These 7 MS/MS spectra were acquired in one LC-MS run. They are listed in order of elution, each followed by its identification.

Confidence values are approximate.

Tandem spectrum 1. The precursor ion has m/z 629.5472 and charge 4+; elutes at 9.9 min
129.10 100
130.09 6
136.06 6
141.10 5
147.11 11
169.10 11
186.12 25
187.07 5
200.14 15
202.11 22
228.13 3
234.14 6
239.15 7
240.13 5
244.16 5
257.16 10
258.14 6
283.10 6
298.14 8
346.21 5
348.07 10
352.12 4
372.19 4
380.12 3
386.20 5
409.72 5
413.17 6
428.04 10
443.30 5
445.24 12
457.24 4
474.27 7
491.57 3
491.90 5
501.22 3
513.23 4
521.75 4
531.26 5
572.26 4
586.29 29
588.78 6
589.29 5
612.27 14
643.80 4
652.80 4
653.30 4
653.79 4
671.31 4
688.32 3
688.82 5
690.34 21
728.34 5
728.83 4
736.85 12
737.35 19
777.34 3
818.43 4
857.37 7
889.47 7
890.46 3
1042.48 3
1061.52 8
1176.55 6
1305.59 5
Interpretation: GKADAGKEGNNPAEN[Deamidated]GDAKTDQAQK, secure
Matched intensity: 69%; Taxon: Homo sapiens
Peak assignments: 129.10 is y1-H2O, 130.09 is y1-NH3, 147.11 is y1, 169.10 is b2-NH3, 186.12 is b2, 187.07 is int(AD), 200.14 is int(KA), 239.15 is b3-H2O, 240.13 is b3-NH3, 257.16 is b3, 258.14 is y2-NH3, 298.14 is int(PAE), 346.21 is y3, 372.19 is b4, 386.20 is int(KADA), 409.72 is y7^2, 413.17 is int(PAEN[Deamidated]), 445.24 is y8^2, 457.24 is y4-NH3, 474.27 is y4, 491.90 is y14^3, 513.23 is b11-NH3^2, 521.75 is b11^2, 531.26 is y10^2, 572.26 is y5-NH3, 588.78 is y11^2, 589.29 is y5, 653.30 is y12^2, 688.82 is y13^2, 690.34 is y6, 728.34 is y14-H2O^2, 728.83 is y14-NH3^2, 737.35 is y14^2, 777.34 is y23^3, 818.43 is y7, 889.47 is y8, 1042.48 is b11, 1061.52 is y10, 1176.55 is y11, 1305.59 is y12

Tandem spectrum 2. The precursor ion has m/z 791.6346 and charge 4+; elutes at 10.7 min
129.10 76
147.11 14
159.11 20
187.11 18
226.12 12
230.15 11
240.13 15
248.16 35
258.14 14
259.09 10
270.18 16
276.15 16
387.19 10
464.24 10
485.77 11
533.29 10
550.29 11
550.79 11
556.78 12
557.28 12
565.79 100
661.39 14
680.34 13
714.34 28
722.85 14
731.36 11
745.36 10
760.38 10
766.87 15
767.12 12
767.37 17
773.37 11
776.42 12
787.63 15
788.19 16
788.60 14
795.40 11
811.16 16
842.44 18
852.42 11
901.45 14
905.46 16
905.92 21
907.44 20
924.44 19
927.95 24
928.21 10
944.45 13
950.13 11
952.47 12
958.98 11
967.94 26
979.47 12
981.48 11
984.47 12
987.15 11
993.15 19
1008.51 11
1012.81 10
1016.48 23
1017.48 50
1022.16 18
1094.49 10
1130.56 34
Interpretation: VSEEETKKEEKEEKSQDPQEDKKEEK, probable
Matched intensity: 46%; Taxon: Homo sapiens
Peak assignments: 129.10 is y1-H2O, 147.11 is y1, 159.11 is a2, 187.11 is b2, 258.14 is y2-H2O, 276.15 is y2, 387.19 is y3-H2O, 533.29 is y4, 556.78 is y9-H2O^2, 557.28 is y9-NH3^2, 565.79 is y9^2, 661.39 is y5, 776.42 is y6, 852.42 is b14^2, 905.46 is y7, 950.13 is y23^3, 979.47 is y16-NH3^2, 993.15 is y24^3, 1016.48 is y8-NH3, 1017.48 is b17^2, 1022.16 is y25^3, 1130.56 is y9

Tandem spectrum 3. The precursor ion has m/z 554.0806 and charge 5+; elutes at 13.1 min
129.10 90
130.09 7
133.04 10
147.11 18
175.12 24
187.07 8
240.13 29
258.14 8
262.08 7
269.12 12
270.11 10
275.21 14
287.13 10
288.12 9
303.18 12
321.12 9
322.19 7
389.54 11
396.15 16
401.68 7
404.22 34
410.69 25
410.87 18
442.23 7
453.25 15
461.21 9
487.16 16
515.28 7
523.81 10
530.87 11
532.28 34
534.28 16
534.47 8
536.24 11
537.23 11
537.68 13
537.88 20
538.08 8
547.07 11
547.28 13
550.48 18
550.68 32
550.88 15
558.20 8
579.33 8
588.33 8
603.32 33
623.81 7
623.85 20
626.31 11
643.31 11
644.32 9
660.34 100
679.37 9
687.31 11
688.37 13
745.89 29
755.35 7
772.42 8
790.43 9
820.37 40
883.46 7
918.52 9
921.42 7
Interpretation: EKKEEEKM[Oxidation]EVDEAEKKEEKEKK, secure
Matched intensity: 40%; Taxon: Homo sapiens
Peak assignments: 129.10 is y1-H2O, 130.09 is y1-NH3, 147.11 is y1, 240.13 is b2-H2O, 258.14 is b2, 275.21 is y2, 322.19 is y5-H2O^2, 442.23 is b7-H2O^2, 515.28 is b4, 523.81 is y8^2, 550.48 is prec-H2O^5, 550.68 is prec-NH3^5, 550.88 is prec-NH3^5 13C, 579.33 is y9-H2O^2, 588.33 is y9^2, 623.85 is y10^2, 626.31 is b5-H2O, 644.32 is b5, 679.37 is y11-H2O^2, 687.31 is b11-H2O^2, 688.37 is y11^2, 745.89 is y12^2, 755.35 is b6-H2O, 772.42 is y6-H2O, 790.43 is y6, 883.46 is b7-H2O, 918.52 is y7

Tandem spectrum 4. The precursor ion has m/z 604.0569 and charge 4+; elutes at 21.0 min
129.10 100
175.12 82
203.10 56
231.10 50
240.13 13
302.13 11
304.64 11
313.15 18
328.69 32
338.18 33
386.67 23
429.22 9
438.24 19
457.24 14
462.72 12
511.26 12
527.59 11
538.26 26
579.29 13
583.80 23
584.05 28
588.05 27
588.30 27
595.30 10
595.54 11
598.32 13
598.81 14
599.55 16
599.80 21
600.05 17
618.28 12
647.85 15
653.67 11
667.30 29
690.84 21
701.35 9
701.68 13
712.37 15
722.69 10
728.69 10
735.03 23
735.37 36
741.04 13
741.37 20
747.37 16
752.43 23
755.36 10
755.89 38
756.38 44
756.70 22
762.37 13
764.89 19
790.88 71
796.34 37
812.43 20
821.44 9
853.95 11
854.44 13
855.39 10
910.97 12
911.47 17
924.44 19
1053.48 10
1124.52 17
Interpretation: KTGSHNM[Oxidation]LSEVANSREPIRDR, probable
Matched intensity: 37%; Taxon: Homo sapiens
Peak assignments: 175.12 is y1, 304.64 is b6-NH3^2, 313.15 is b6^2, 328.69 is y5^2, 386.67 is b7^2, 429.22 is y3-NH3, 438.24 is y11^3, 511.26 is b5, 588.05 is prec-CH4SO^4, 588.30 is prec-CH4SO^4 13C, 598.32 is y10-H2O^2, 598.81 is y10-NH3^2, 599.55 is prec-H2O^4, 599.80 is prec-NH3^4, 600.05 is prec-NH3^4 13C, 647.85 is y11-H2O^2, 712.37 is y12-H2O^2, 728.69 is y19^3, 755.89 is y13-H2O^2, 756.38 is y13-NH3^2, 762.37 is y20^3, 764.89 is y13^2, 812.43 is y14-H2O^2, 821.44 is y14^2
Probably co-isolated: TEAEKQAEKEEAEYR/3 at m/z 604.29, with 231.10 is b2, 302.13 is b3, 338.18 is y2, 538.26 is y4, 667.30 is y5, 796.34 is y6, 924.44 is y7, 1053.48 is y8, 1124.52 is y9

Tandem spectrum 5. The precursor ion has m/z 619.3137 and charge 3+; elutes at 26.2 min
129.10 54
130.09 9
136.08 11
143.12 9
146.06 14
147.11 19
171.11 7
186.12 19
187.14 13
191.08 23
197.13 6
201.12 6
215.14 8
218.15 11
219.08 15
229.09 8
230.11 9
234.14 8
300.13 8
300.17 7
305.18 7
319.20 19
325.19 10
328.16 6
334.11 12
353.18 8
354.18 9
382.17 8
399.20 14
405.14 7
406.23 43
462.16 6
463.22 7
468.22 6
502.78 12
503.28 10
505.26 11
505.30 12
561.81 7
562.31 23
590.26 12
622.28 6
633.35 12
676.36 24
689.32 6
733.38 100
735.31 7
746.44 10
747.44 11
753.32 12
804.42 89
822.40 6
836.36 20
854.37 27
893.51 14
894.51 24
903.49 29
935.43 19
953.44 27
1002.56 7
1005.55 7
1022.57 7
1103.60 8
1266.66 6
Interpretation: MSDAGKYTVVAGGNVSTAK, secure
Matched intensity: 70%; Taxon: Homo sapiens
Peak assignments: 129.10 is y1-H2O, 130.09 is y1-NH3, 136.08 is Y immonium, 143.12 is int(VA-CO), 147.11 is y1, 171.11 is int(VA), 186.12 is int(GK), 191.08 is a2, 201.12 is y2-NH3, 218.15 is y2, 219.08 is b2, 229.09 is int(GGN), 300.13 is int(AGGN), 319.20 is y3, 328.16 is int(GGNV), 334.11 is b3, 405.14 is b4, 406.23 is y4, 462.16 is b5, 468.22 is b9-H2O^2, 505.30 is y5, 590.26 is b6, 676.36 is y7, 733.38 is y8, 735.31 is b7-H2O, 753.32 is b7, 804.42 is y9, 836.36 is b8-H2O, 854.37 is b8, 903.49 is y10, 935.43 is b9-H2O, 953.44 is b9, 1002.56 is y11, 1103.60 is y12, 1266.66 is y13

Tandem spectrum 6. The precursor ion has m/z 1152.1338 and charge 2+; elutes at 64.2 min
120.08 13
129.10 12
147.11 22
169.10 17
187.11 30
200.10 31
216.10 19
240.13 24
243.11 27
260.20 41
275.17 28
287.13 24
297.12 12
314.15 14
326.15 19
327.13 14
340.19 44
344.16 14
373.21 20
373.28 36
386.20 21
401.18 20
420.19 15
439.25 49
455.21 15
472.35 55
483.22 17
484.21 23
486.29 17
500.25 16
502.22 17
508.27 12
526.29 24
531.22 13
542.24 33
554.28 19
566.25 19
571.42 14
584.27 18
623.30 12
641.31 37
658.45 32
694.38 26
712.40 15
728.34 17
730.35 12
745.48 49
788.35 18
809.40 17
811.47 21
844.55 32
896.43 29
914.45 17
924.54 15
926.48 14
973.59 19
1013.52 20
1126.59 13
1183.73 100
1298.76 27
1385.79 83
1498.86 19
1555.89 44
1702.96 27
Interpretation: VSAQNTFGISDPLEVSSVVIIK, secure
Matched intensity: 71%; Taxon: Homo sapiens
Peak assignments: 120.08 is F immonium, 129.10 is y1-H2O, 147.11 is y1, 169.10 is b2-H2O, 187.11 is b2, 200.10 is int(AQ), 216.10 is int(NT), 240.13 is b3-H2O, 243.11 is int(QN), 260.20 is y2, 287.13 is int(SAQ), 314.15 is int(AQN), 326.15 is int(QNT-H2O), 340.19 is int(PLE), 344.16 is int(QNT), 373.21 is int(VSSV), 373.28 is y3, 386.20 is b4, 401.18 is int(SAQN), 420.19 is int(NTFG), 439.25 is int(PLEV), 455.21 is int(DPLE), 472.35 is y4, 483.22 is b5-NH3, 500.25 is b5, 526.29 is int(PLEVS), 571.42 is y5, 584.27 is b6-NH3, 658.45 is y6, 730.35 is b7-H2O, 745.48 is y7, 788.35 is b8-NH3, 844.55 is y8, 973.59 is y9, 1183.73 is y11, 1298.76 is y12, 1385.79 is y13, 1498.86 is y14, 1555.89 is y15, 1702.96 is y16

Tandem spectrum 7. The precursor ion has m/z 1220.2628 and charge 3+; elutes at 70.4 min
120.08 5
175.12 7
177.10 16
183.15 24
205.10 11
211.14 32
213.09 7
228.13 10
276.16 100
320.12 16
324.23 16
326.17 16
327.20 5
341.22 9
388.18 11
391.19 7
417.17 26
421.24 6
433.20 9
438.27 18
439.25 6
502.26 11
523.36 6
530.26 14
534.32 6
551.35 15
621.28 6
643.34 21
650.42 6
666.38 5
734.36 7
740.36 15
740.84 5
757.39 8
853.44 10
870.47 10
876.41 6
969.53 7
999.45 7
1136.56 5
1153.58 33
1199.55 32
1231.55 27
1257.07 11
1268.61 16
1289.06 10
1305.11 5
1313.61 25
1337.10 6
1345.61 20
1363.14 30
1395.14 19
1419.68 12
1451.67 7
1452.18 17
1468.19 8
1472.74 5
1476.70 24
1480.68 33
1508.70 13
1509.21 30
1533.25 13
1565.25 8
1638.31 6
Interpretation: GFDPLLNLVLDGTIEYM[Oxidation]RDPDDQYKLTEDTR, secure
Matched intensity: 91%; Taxon: Homo sapiens
Peak assignments: 120.08 is F immonium, 175.12 is y1, 177.10 is a2, 183.15 is int(PL-CO), 205.10 is b2, 211.14 is int(PL), 213.09 is int(DP), 228.13 is int(LN), 276.16 is y2, 320.12 is b3, 324.23 is int(PLL), 326.17 is int(DPL), 327.20 is int(NLV), 341.22 is int(LLN), 391.19 is y3, 417.17 is b4, 438.27 is int(PLLN), 502.26 is a5, 530.26 is b5, 551.35 is int(PLLNL), 621.28 is y5, 643.34 is b6, 650.42 is int(PLLNLV), 734.36 is y6, 740.36 is b7-NH3, 740.84 is y12^2, 757.39 is b7, 853.44 is b8-NH3, 870.47 is b8, 876.41 is y14^2, 969.53 is b9, 1153.58 is y9, 1199.55 is y20-CH4SO^2, 1231.55 is y20^2, 1257.07 is y21-CH4SO^2, 1268.61 is y10, 1289.06 is y21^2, 1313.61 is y22-CH4SO^2, 1337.10 is y22-NH3^2, 1345.61 is y22^2, 1363.14 is y23-CH4SO^2, 1395.14 is y23^2, 1419.68 is y24-CH4SO^2, 1451.67 is y24^2, 1452.18 is y24^2 13C, 1476.70 is y25-CH4SO^2, 1480.68 is y12, 1508.70 is y25^2, 1509.21 is y25^2 13C, 1533.25 is y26-CH4SO^2, 1565.25 is y26^2

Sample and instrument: This one is from Homo sapiens. Recorded for this sample: clinical group: histologically normal; time: fetal; material: heart; extract: basic reversed-phase peptide fractionation; method: basic reversed-phase fractionation, LTQ Orbitrap Elite; fraction: 21. The sample was digested using trypsin. Peptides were fragmented with HCD.